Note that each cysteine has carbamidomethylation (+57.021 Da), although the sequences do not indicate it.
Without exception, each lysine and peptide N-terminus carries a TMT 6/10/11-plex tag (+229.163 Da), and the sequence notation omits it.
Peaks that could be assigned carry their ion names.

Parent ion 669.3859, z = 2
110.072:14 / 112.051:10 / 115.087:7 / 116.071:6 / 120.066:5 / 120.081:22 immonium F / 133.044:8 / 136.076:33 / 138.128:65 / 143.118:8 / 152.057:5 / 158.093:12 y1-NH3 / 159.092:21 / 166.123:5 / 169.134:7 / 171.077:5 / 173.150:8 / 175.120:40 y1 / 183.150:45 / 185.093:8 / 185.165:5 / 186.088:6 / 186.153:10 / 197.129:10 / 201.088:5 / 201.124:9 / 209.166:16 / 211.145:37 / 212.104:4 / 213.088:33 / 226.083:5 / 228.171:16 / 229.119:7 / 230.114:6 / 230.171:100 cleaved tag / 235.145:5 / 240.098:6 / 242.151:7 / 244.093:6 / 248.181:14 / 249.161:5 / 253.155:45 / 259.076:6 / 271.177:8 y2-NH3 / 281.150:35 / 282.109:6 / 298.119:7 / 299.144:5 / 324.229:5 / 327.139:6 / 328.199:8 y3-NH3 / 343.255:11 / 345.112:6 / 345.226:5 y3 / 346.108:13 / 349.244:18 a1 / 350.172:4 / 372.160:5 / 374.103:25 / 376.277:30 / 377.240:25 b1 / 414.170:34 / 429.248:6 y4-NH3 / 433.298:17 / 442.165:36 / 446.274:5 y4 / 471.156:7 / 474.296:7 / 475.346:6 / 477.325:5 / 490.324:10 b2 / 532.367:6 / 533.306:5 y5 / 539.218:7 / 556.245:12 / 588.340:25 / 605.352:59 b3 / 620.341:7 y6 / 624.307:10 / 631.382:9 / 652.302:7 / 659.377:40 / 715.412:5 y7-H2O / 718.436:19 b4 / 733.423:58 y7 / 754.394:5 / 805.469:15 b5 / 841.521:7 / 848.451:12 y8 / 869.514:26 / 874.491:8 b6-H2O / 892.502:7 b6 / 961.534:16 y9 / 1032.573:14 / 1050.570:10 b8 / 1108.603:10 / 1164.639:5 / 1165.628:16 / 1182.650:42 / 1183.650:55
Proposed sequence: FLN[Deamidated]LSSTGIR
Assignment confidence: very high, 99%
PTMs: deamidation on N3; Chemical formula: C57[13C]4H101N14[15N]O18; Precursor error: +1.4 ppm; Explained intensity: 31%; Protein's organism: Mus musculus; Order not shown by the fragments: none

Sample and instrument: The sample comes from Mus musculus. Recorded for this sample: strain: C57BL/6J; material: pancreatic islets.